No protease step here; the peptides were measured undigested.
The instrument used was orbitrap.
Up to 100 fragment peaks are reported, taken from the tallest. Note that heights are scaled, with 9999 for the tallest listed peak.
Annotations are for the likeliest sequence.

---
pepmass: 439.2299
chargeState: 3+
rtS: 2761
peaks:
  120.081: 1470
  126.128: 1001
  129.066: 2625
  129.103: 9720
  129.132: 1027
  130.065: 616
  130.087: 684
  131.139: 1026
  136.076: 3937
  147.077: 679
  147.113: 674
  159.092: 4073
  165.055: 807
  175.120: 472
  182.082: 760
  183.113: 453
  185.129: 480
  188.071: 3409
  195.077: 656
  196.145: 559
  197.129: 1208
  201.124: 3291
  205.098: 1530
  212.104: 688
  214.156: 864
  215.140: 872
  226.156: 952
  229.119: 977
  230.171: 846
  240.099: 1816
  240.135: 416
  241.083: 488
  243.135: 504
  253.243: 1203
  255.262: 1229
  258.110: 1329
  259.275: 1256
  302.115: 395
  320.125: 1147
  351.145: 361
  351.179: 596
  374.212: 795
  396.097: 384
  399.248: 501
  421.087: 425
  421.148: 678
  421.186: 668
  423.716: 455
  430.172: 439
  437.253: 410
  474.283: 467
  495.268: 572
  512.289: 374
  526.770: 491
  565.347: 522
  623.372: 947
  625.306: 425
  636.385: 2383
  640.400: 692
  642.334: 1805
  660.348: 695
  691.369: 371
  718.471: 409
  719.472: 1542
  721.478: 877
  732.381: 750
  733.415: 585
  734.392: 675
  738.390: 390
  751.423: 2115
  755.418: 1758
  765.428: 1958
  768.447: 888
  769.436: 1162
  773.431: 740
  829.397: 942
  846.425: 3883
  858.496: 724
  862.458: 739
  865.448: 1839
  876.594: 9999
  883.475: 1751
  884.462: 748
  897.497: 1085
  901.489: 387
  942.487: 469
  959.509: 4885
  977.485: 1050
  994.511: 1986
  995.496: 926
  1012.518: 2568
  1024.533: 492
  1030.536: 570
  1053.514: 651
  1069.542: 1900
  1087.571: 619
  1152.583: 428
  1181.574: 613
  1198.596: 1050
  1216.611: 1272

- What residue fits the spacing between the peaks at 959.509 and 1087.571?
  Between the peaks lies a gap of 128.062, matching glutamine (Q), for which the residue mass is 128.059.

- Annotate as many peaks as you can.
  y1	205.098
y2	320.125
y5	732.381
y6	846.425
y6++	423.716
y7	959.509
y8	1087.571
y9	1216.611
b2	229.119
y2-H2O	302.115
y3-H2O	430.172
y6-NH3	829.397
y7-NH3	942.487
y9-H2O	1198.596
a2	201.124
internal NRK	399.248
imm(W)	159.092

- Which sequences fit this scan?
  VEQINRKQDW
Probability: 0.99
Competing matches: none

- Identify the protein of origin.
  Fermitin family homolog 3 (FERMT3, Q86UX7), residues 50 to 59.

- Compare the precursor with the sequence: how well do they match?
  Theoretical m/z = 439.2300, thus error = -0.1 ppm.

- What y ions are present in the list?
  y1, y2, y5, y6, y7, y8 and y9.

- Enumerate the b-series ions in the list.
  b2.